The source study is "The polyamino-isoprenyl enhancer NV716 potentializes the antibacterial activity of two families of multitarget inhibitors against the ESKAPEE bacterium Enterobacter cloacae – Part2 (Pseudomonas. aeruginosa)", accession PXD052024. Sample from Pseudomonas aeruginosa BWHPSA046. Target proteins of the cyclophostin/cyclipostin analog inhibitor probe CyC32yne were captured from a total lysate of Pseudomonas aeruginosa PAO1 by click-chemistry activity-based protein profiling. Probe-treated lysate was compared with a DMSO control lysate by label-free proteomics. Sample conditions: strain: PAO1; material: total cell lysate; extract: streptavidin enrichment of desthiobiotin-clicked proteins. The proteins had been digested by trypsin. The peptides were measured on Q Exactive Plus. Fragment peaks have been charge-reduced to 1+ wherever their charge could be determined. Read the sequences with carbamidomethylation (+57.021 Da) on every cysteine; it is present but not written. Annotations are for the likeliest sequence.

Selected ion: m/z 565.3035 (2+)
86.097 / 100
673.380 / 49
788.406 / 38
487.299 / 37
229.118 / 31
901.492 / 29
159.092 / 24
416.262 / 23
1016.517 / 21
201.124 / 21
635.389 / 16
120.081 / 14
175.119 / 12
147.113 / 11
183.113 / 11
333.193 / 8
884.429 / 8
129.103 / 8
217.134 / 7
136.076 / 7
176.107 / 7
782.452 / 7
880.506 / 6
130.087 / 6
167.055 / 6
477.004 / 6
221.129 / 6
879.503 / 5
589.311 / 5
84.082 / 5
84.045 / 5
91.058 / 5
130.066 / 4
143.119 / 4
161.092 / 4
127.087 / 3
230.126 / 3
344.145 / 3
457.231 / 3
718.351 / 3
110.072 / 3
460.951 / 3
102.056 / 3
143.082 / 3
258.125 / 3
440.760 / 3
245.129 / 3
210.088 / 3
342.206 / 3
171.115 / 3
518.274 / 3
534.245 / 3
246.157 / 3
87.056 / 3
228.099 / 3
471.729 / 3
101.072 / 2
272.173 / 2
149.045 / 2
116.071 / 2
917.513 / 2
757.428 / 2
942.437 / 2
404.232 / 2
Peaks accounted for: y1 +R (175.119); y2 +A (246.157); y4 +GL (416.262); y5 +A (487.299); y6 +W (673.380); y7 +D (788.406); y8 +L (901.492); y9 +D (1016.517); b2 +LD (229.118); b3 +L (342.206); b4 +D (457.231); a2 (201.124); int GL-CO (143.119); int GL (171.115); int WA (258.125); int DLD (344.145); Imm-L/I (86.097); Imm-W (159.092)
Best hit: LDLDWAGLAR
Reliability: 99%
Formula: C51H80N14O15 | Precursor mass error: -0.3 ppm | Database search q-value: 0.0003 | Observed mass: 1128.592 Da | Stretches of unproven order: G7-L8